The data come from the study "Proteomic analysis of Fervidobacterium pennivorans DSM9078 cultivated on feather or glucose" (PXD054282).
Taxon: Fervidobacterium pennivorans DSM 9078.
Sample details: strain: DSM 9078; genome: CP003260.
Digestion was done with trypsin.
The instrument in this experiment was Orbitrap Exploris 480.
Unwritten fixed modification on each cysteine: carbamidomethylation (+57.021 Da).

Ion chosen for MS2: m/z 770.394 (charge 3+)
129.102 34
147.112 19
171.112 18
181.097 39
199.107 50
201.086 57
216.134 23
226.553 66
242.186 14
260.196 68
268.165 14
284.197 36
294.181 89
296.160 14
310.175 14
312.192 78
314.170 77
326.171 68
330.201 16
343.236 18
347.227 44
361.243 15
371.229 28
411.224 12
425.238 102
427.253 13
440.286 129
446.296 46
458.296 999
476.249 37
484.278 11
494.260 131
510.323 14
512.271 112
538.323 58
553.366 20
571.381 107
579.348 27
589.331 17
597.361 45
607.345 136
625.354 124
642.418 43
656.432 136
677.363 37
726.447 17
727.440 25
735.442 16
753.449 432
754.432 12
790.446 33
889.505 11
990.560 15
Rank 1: SKTNDVAGDGTTTATVLAQAM[Oxidation]IK (90%)
PTMs: oxidation on M21 | Elemental formula: C95H165N27O37S | Source protein: Chaperonin GroEL (groEL, H9U9J6) | Location: 78-100 | Organism: Fervidobacterium pennivorans | Observed mass: 2308.160 Da
Peaks accounted for: 129.10: y1-H2O | 147.11: y1 | 199.11: b2-NH3 | 216.13: b2 | 242.19: y2-H2O | 260.20: y2 | 343.24: y3-CH4SO | 677.36: y6 | 726.45: y7-CH4SO | 790.45: y7 | 990.56: y9